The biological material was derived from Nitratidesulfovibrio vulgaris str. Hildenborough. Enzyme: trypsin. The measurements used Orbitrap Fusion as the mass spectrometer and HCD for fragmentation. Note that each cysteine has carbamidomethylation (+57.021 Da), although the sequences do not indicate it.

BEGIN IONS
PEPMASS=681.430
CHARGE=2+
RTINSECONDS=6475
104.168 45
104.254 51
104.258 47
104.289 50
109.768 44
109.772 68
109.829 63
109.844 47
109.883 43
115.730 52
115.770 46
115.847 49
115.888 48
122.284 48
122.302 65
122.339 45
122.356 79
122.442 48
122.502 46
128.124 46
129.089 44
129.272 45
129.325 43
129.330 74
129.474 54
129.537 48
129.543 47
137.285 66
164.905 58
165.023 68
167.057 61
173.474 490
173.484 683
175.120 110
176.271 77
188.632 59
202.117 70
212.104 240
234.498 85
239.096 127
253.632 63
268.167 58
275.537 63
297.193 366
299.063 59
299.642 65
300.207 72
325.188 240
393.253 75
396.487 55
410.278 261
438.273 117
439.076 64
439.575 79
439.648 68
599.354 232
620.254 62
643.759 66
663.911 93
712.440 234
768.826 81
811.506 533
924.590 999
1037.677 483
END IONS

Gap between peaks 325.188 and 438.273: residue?
Subtraction gives 113.085, which matches the residue mass of leucine or isoleucine (L/I) (113.084).

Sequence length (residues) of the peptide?
13 residues.

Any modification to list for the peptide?
No, there is none to report.

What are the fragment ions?
y1 (175.120); b3 (212.104); int(PGL) (268.167); a4 (297.193); b4 (325.188); a5 (410.278); b5 (438.273); y5 (599.354); y6 (712.440); y7 (811.506); y8 (924.590); y9 (1037.677)

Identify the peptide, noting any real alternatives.
GPGLIIVIPVIDR (confidence 0.99)

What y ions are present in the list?
y1, y5, y6, y7, y8 and y9.

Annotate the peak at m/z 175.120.
The peak at m/z 175.120 belongs to y1, i.e. the last residue (R), charge 1+.

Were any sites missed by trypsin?
Zero.